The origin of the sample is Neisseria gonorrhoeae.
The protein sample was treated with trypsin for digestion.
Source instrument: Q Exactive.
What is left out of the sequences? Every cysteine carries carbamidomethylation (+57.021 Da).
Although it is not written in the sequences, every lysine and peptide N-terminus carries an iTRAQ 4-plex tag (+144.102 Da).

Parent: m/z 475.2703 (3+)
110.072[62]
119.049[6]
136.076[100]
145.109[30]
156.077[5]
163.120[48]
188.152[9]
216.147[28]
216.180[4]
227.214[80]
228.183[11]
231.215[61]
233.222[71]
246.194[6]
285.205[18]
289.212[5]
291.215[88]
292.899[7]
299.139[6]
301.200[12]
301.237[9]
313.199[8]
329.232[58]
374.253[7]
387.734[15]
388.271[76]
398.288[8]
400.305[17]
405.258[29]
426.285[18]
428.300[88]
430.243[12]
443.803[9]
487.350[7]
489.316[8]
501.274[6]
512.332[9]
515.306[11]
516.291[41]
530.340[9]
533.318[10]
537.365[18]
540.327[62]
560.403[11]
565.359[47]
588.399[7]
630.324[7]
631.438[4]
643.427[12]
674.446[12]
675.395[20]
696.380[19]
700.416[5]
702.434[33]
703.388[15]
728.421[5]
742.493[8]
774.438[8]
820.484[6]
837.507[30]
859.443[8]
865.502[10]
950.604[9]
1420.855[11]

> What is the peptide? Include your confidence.
AIVHYYQNK [99%]

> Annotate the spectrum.
291.215: y1 | 405.258: y2 | 533.318: y3 | 696.380: y4 | 859.443: y5 | 216.147: b1 | 329.232: b2 | 428.300: b3 | 565.359: b4 | 728.421: b5 | 515.306: y3-18 | 516.291: y3-17 | 501.274: b7-18^2 | 188.152: a1 | 301.237: a2 | 400.305: a3 | 537.365: a4 | 110.072: H immonium | 136.076: Y immonium | 145.109: cleaved tag

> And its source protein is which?
Glutamate-pyruvate aminotransferase AlaA (E8M63_08350, A0A1D3IB26), residues 80 to 88 (not unique: other genes encoding it, 1).

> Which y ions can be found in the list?
y1, y2, y3, y4 and y5.